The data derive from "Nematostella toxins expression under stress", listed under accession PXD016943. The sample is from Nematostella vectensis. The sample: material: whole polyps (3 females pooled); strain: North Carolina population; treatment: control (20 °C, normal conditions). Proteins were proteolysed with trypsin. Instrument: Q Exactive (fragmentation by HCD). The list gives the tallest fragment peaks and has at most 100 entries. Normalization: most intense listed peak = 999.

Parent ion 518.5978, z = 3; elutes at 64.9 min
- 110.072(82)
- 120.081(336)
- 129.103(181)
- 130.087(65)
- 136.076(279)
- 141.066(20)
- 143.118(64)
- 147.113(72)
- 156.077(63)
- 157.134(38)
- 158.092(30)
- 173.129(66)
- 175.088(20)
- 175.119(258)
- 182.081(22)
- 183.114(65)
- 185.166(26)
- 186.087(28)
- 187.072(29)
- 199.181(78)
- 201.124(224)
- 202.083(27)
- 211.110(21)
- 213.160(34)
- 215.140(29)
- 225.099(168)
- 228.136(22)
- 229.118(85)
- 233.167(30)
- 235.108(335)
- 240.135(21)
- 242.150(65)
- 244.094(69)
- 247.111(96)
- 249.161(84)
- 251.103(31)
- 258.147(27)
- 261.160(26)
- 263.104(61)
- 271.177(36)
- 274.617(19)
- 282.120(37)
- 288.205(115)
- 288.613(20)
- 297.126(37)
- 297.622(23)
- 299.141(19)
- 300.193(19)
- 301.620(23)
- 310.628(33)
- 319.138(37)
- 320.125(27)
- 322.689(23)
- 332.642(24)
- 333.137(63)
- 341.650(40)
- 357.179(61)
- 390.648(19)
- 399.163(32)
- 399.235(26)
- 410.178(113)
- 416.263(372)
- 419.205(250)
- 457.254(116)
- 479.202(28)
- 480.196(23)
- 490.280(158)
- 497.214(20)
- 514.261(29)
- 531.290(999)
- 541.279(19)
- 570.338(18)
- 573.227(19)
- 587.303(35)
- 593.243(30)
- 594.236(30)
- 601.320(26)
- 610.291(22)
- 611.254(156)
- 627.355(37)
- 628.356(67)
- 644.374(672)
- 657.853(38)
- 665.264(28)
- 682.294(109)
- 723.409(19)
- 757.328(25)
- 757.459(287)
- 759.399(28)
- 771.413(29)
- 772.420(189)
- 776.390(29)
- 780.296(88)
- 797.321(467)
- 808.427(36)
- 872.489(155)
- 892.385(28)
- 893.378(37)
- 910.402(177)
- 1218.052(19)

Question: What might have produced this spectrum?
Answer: SHGQSNADLIDQLR, probability 99%

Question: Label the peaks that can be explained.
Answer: 175.119 [y1 +R], 288.205 [y2 +L], 416.263 [y3 +Q], 531.290 [y4 +D], 644.374 [y5 +I], 322.689 [y5 2+], 757.459 [y6 +L], 872.489 [y7 +D], 225.099 [b2 +SH], 282.120 [b3 +G], 410.178 [b4 +Q], 497.214 [b5 +S], 611.254 [b6 +N], 682.294 [b7 +A], 341.650 [b7 2+], 797.321 [b8 +D], 399.163 [b8 2+], 910.402 [b9 +L], 158.092 [y1-NH3], 271.177 [y2-NH3], 399.235 [y3-NH3], 514.261 [y4-NH3], 627.355 [y5-NH3], 479.202 [b5-H2O], 593.243 [b6-H2O], 297.126 [b6-H2O 2+], 665.264 [b7-NH3], 332.642 [b7-H2O 2+], 333.137 [b7-NH3 2+], 780.296 [b8-NH3], 390.648 [b8-NH3 2+], 892.385 [b9-H2O], 893.378 [b9-NH3], 186.087 [internal-GQ], 187.072 [internal-AD], 201.124 [internal-DL-CO], 202.083 [internal-SN], 229.118 [internal-DL], 242.150 [internal-QL], 244.094 [internal-DQ], 357.179 [internal-IDQ], 110.072 [immonium H]

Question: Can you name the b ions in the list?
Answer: b2, b3, b4, b5, b6, b7, b8 and b9.

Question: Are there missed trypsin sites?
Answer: No missed sites.

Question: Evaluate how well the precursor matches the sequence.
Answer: The calculated m/z comes out at 518.5937, for an error of +7.8 ppm.

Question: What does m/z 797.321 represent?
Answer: m/z 797.321, ion b8, the first 8 residues (SHGQSNAD), charge 1+.